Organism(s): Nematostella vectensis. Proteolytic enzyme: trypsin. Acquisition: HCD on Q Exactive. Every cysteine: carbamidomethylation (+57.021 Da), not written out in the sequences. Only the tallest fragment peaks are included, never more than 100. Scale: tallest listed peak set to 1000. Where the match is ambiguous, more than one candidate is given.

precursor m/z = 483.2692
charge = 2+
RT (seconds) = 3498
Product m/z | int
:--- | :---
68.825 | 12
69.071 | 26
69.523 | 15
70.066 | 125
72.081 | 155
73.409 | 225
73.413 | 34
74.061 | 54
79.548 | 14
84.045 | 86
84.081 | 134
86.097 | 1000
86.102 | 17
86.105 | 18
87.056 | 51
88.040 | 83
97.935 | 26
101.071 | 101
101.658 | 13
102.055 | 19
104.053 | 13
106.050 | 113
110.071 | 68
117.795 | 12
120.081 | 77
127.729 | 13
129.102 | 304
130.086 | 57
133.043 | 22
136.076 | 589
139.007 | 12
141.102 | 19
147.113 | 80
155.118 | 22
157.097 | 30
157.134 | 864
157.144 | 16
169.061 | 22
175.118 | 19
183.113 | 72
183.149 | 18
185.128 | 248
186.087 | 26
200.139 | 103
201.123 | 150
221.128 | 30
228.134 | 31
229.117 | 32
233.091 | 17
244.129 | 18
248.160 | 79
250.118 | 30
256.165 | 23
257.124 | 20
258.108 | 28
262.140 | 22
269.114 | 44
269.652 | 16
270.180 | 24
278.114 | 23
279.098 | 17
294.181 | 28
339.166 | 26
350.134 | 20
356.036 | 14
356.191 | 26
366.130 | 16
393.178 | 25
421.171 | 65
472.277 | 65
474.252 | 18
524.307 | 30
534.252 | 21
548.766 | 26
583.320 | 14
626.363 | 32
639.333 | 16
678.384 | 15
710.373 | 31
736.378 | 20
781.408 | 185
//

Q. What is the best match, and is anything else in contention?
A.
* AIAADYITK	99%

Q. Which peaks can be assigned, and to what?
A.
| m/z | ion |
|---|---|
| 74.061 | Imm-T |
| 84.081 | Imm-K-17 |
| 86.097 | Imm-L/I |
| 88.040 | Imm-D |
| 129.102 | y1-18 |
| 130.086 | y1-17 |
| 136.076 | Imm-Y |
| 147.113 | y1 |
| 157.134 | a2 |
| 185.128 | b2 |
| 248.160 | y2 |
| 256.165 | b3 |
| 258.108 | int. AAD |
| 279.098 | int. DY |
| 350.134 | int. ADY |
| 421.171 | int. AADY |
| 524.307 | y4 |
| 639.333 | y5 |
| 710.373 | y6 |
| 781.408 | y7 |

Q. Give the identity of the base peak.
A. That peak, m/z 86.097, is Imm-L/I: the immonium ion of leucine or isoleucine.

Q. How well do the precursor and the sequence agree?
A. We calculate m/z 483.2687, so the error is +0.9 ppm.

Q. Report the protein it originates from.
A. Dehydrogenase/reductase SDR family member 6 (NEMVEDRAFT_v1g98246, A7RYX9), residues 172 to 180.

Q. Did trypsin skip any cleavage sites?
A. Zero missed sites.